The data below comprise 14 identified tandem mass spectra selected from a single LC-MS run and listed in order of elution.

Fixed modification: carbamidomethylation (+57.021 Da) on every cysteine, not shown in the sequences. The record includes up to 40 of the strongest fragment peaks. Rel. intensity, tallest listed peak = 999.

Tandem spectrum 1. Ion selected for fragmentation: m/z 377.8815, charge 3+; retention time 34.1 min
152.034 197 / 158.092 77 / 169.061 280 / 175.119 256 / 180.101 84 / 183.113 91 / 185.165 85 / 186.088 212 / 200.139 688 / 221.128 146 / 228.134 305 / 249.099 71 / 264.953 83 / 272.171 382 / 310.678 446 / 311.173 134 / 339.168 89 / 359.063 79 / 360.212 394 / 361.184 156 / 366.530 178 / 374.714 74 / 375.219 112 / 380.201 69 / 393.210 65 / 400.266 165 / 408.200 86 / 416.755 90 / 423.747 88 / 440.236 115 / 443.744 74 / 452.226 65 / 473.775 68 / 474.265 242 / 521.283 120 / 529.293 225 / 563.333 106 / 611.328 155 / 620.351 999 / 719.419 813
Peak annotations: 175.12 -> y1; 272.17 -> y2; 400.27 -> y3; 563.33 -> y4; 620.35 -> y5; 310.68 -> y5++; 719.42 -> y6; 360.21 -> y6++; 416.76 -> y7++; 473.78 -> y8++; 186.09 -> b2; 529.29 -> y9-NH3++; 169.06 -> b2-NH3; 158.09 -> a2; 200.14 -> internal-NI-CO; 228.13 -> internal-NI
Sequence: GQNIVGYKPR, 0.99
Monoisotopic mass: 1130.6196 Da; Source protein: Pyruvate carboxylase c-terminal domain (pycA, O67484); Species: Aquifex aeolicus

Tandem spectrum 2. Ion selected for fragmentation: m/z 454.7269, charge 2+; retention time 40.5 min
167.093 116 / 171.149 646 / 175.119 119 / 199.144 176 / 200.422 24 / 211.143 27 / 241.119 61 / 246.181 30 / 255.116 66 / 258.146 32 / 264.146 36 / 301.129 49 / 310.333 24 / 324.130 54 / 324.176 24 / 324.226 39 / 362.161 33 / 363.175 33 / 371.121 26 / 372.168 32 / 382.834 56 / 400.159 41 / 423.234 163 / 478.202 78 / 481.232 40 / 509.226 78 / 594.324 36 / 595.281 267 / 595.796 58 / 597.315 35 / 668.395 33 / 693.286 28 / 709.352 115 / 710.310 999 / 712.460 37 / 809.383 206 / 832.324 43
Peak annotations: 175.12 -> y1; 423.23 -> y3; 595.28 -> y5; 710.31 -> y6; 809.38 -> y7; 199.14 -> b2; 693.29 -> y6-NH3; 171.15 -> a2
Sequence: VVDGDTFR, 0.99
Monoisotopic mass: 907.4399 Da; Source protein: Thermococcal nuclease homolog (nucI, O66926); Species: Aquifex aeolicus

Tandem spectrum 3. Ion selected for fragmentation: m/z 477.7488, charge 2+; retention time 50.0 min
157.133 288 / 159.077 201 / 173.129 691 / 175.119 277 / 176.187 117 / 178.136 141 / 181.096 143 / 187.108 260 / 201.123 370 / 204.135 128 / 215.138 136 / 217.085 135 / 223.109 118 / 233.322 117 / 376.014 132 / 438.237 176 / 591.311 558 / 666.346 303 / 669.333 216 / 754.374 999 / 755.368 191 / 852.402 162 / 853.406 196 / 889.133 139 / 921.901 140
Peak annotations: 175.12 -> y1; 591.31 -> y5; 754.37 -> y6; 201.12 -> b2; 173.13 -> a2
Sequence: SLYSTVER, 0.90
Monoisotopic mass: 953.4818 Da; Source protein: NADH dehydrogenase I chain L (nuoL1, O67340); Species: Aquifex aeolicus

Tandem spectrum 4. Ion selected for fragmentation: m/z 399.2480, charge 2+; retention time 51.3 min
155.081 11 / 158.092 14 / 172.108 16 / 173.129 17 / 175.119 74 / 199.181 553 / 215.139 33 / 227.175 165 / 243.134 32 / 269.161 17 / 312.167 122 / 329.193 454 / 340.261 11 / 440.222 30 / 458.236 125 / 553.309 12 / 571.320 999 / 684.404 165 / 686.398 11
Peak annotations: 175.12 -> y1; 329.19 -> y3; 458.24 -> y4; 571.32 -> y5; 684.40 -> y6; 227.18 -> b2; 340.26 -> b3; 158.09 -> y1-NH3; 312.17 -> y3-NH3; 440.22 -> y4-H2O; 553.31 -> y5-H2O; 199.18 -> a2; 155.08 -> internal-PG; 215.14 -> internal-LE-CO; 243.13 -> internal-LE
Sequence: IILEPGR, 0.90; LILEPGR, 0.10
Leucine and isoleucine cannot be told apart here.
Monoisotopic mass: 796.4807 Da; Source protein: Diaminopimelate decarboxylase (lysA, O67262); Species: Aquifex aeolicus

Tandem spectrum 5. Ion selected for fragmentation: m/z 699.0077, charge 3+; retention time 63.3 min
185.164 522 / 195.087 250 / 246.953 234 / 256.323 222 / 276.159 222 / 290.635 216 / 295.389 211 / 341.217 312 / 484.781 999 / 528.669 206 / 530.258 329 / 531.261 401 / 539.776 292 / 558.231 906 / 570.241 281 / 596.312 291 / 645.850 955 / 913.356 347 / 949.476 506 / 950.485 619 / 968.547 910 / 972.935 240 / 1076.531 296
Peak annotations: 276.16 -> y2; 968.55 -> y8; 484.78 -> y8++; 195.09 -> b2; 558.23 -> b5; 913.36 -> b8; 570.24 -> internal-PEEVD
Sequence: HGEAYPEEVDPQRPLTEK, 0.90
Monoisotopic mass: 2094.0018 Da; Source protein: Phosphohistidine phosphatase SixA (aq_1173, O67234); Species: Aquifex aeolicus

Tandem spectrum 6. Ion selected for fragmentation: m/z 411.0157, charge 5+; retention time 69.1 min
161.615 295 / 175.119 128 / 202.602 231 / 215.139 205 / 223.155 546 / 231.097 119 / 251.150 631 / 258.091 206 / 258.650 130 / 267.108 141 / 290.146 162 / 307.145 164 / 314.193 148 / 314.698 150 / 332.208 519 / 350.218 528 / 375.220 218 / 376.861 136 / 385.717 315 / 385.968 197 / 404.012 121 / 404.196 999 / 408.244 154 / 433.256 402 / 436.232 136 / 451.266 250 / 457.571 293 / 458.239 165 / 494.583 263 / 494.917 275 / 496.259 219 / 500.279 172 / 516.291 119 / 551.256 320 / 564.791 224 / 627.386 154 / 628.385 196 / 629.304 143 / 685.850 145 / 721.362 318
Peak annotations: 307.15 -> y2; 404.20 -> y3; 202.60 -> y3++; 496.26 -> y8++; 564.79 -> y9++; 376.86 -> y9+++; 629.30 -> y10++; 685.85 -> y11++; 457.57 -> y11+++; 251.15 -> b2; 350.22 -> b3; 451.27 -> b4; 332.21 -> b3-H2O; 433.26 -> b4-H2O; 223.16 -> a2; 231.10 -> internal-TE; 258.09 -> internal-PC; 267.11 -> internal-EH
Sequence: HIVTTEIEHHSILHPCK, 0.99
Monoisotopic mass: 2050.0418 Da; Source protein: cysteine desulfurase (nifS2, O66947); Species: Aquifex aeolicus

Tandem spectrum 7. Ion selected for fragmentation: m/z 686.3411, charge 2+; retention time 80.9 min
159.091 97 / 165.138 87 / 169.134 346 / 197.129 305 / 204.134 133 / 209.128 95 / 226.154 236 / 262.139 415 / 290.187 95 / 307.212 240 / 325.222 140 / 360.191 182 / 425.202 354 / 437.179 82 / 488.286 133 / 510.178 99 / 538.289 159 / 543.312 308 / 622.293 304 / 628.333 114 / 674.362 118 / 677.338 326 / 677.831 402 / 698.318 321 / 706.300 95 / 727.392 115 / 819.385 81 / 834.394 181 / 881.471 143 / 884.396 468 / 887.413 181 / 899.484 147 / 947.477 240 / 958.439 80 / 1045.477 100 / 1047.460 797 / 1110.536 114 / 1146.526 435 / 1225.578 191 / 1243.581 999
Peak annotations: 262.14 -> y2; 425.20 -> y3; 538.29 -> y4; 698.32 -> y5; 884.40 -> y6; 1047.46 -> y7; 1146.53 -> y8; 1243.58 -> y9; 622.29 -> y9++; 226.15 -> b2; 325.22 -> b3; 488.29 -> b4; 674.36 -> b5; 834.39 -> b6; 947.48 -> b7; 1110.54 -> b8; 1225.58 -> b9; 209.13 -> b2-NH3; 307.21 -> b3-H2O; 677.34 -> p-H2O++; 677.83 -> p-NH3++; 169.13 -> internal-PV-CO; 197.13 -> internal-PV; 360.19 -> internal-PVY; 510.18 -> internal-YWC; 706.30 -> internal-PVYWC; 819.39 -> internal-PVYWCI; 159.09 -> immonium W
Sequence: KPVYWCIYDK, 0.99
Monoisotopic mass: 1370.6693 Da; Source protein: Isoleucine--tRNA ligase (ileS, O66651); Species: Aquifex aeolicus

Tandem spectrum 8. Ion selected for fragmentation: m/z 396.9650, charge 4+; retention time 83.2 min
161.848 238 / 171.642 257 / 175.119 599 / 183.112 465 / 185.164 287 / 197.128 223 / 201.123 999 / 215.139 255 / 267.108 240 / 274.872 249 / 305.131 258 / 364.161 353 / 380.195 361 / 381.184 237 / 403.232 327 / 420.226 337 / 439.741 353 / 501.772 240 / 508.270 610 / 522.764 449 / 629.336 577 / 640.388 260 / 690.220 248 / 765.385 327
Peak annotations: 175.12 -> y1; 765.39 -> y6; 439.74 -> y7++; 508.27 -> y8++; 629.34 -> y10++; 201.12 -> a2; 380.20 -> internal-LEH
Sequence: VEVLEHIEEGKFR, 0.90
Monoisotopic mass: 1583.8308 Da; Source protein: S-adenosylmethionine:tRNA ribosyltransferase-isomerase (queA, O67043); Species: Aquifex aeolicus

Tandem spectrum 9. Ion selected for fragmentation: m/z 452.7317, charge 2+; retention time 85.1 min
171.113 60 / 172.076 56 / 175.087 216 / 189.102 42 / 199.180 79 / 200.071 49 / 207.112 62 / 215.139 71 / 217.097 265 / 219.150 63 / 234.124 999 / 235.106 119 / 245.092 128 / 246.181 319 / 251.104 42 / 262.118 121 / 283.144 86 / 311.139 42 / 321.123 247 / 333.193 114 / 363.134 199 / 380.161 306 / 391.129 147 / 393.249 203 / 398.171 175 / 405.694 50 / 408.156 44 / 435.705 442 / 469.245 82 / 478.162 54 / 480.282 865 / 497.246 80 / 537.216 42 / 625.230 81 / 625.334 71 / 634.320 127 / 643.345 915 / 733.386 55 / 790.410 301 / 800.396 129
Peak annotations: 246.18 -> y2; 393.25 -> y3; 480.28 -> y4; 643.35 -> y5; 790.41 -> y6; 262.12 -> b2; 625.33 -> y5-H2O; 245.09 -> b2-NH3; 408.16 -> b3-NH3; 234.12 -> a2; 207.11 -> internal-SF-CO; 217.10 -> internal-SF-H2O; 235.11 -> internal-SF; 251.10 -> internal-YS; 283.14 -> internal-FY-CO; 311.14 -> internal-FY; 380.16 -> internal-FYS-H2O; 398.17 -> internal-FYS
Sequence: NFYSFVK, 0.99
Monoisotopic mass: 903.4491 Da; Source protein: Ribonucleoside-diphosphate reductase subunit alpha (nrdA, O66503); Species: Aquifex aeolicus

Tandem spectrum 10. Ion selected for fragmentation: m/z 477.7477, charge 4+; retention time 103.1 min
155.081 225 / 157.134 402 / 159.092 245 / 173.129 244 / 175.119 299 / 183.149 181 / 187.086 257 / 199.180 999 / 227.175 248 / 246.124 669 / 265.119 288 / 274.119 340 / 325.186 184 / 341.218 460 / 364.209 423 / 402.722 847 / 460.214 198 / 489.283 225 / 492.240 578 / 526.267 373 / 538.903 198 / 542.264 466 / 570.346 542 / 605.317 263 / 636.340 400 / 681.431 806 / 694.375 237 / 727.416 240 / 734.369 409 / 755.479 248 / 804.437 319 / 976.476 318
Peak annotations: 175.12 -> y1; 489.28 -> y4; 804.44 -> y7; 402.72 -> y7++; 542.26 -> y14+++; 227.18 -> b2; 199.18 -> a2
Sequence: LIGPADM[+15.9949]FKDPAFDKAR, 0.90
Monoisotopic mass: 1906.9611 Da; Source protein: Fructose-1,6-bisphosphate aldolase/phosphatase (fbp, O67659); Species: Aquifex aeolicus

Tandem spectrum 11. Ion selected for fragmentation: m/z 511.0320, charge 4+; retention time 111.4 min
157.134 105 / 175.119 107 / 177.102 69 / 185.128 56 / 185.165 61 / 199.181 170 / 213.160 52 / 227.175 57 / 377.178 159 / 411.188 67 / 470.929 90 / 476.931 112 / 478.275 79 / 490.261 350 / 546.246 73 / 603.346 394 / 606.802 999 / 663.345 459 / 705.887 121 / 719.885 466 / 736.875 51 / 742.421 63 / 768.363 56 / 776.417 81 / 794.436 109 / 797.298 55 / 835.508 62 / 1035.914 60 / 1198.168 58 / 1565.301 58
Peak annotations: 175.12 -> y1; 377.18 -> y3; 490.26 -> y4; 603.35 -> y5; 606.80 -> b11++; 663.35 -> b12++; 719.89 -> b13++; 199.18 -> internal-II-CO; 227.18 -> internal-II
Sequence: RVEEAVREGADIIILSDR, 0.90
Monoisotopic mass: 2040.0964 Da; Source protein: Glutamate synthase [NADPH] large chain (gltB, O67512); Species: Aquifex aeolicus

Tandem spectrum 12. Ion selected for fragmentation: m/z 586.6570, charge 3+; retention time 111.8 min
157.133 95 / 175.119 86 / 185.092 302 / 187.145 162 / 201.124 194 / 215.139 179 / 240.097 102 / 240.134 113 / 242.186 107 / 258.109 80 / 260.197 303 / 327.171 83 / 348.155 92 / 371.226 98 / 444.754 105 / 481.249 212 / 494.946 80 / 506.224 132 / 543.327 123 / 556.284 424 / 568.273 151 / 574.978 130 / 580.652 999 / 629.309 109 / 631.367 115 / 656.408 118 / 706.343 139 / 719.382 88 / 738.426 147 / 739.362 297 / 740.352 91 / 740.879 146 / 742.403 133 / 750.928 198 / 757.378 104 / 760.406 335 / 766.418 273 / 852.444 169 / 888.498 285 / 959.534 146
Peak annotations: 260.20 -> y2; 631.37 -> y5; 760.41 -> y6; 888.50 -> y7; 444.75 -> y7++; 750.93 -> y12++; 258.11 -> b2; 757.38 -> b6; 242.19 -> y2-H2O; 371.23 -> y3-H2O; 742.40 -> y6-H2O; 240.10 -> b2-H2O; 739.36 -> b6-H2O; 740.35 -> b6-NH3; 852.44 -> b7-H2O; 740.88 -> b12-H2O++; 580.65 -> p-H2O+++
Sequence: EQEKEIIKELEELK, 0.90
Monoisotopic mass: 1756.9458 Da; Source protein: Uncharacterized protein (aq_199, O66578); Species: Aquifex aeolicus

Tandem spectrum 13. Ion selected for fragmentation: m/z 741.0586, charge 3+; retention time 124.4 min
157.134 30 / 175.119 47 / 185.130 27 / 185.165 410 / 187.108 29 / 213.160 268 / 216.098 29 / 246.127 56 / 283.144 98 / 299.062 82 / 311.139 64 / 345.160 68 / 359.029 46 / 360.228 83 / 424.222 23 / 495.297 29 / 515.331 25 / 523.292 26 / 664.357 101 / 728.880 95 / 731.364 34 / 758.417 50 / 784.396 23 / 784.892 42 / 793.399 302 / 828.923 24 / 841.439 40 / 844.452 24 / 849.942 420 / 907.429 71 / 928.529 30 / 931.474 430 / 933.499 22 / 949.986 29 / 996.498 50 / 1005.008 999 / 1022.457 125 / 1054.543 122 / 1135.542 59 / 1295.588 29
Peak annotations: 175.12 -> y1; 515.33 -> y4; 758.42 -> y6; 928.53 -> y8; 664.36 -> y11++; 728.88 -> y12++; 793.40 -> y13++; 849.94 -> y14++; 931.47 -> y15++; 1005.01 -> y16++; 1054.54 -> y17++; 213.16 -> b2; 360.23 -> b3; 523.29 -> b4; 784.40 -> y13-H2O++; 784.89 -> y13-NH3++; 996.50 -> y16-NH3++; 185.17 -> a2; 495.30 -> a4; 283.14 -> internal-FY-CO; 311.14 -> internal-FY; 424.22 -> internal-FYI
Sequence: IVFYIEENREGINEIVQR, 0.99
Monoisotopic mass: 2220.1539 Da; Source protein: Uncharacterized protein aq_271 (aq_271, O66628); Species: Aquifex aeolicus

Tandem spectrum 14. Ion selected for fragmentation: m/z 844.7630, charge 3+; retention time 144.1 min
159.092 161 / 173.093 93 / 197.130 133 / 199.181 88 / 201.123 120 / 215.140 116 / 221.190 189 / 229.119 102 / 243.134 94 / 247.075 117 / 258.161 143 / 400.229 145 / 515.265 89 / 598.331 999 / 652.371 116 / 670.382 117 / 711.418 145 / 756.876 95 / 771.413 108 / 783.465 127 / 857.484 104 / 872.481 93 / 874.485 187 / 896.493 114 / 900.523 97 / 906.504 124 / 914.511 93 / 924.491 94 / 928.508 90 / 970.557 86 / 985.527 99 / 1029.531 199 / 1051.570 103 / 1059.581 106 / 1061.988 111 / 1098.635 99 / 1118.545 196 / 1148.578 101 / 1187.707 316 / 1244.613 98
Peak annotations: 400.23 -> y3; 598.33 -> y5; 711.42 -> y6; 874.49 -> y7; 1118.55 -> y9; 985.53 -> b8; 1098.64 -> b9; 756.88 -> b13-NH3++; 258.16 -> a2; 159.09 -> immonium W
Sequence: WVESIKELLNAMDEYIPTPQR, 0.90
Monoisotopic mass: 2531.2730 Da; Source protein: Elongation factor Tu (tufA, O66429); Species: Aquifex aeolicus

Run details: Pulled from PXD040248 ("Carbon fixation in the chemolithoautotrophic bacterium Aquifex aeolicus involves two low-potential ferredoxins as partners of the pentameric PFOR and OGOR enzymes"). The material is from Aquifex aeolicus. Cells lysed, total soluble and membrane proteins solubilised in 5% SDS, trypsin digested on S-Trap micro columns; nano-LC C18 (EASY-spray) on Q Exactive Plus, top-10 data-dependent acquisition, Proteome Discoverer/Sequest search. Sample conditions: strain: VF5; material: cells; medium: SME mineral medium with H2/CO2 and thiosulfate; time: late exponential phase; extract: soluble fraction. enzyme=trypsin. Fragmentation technique: HCD.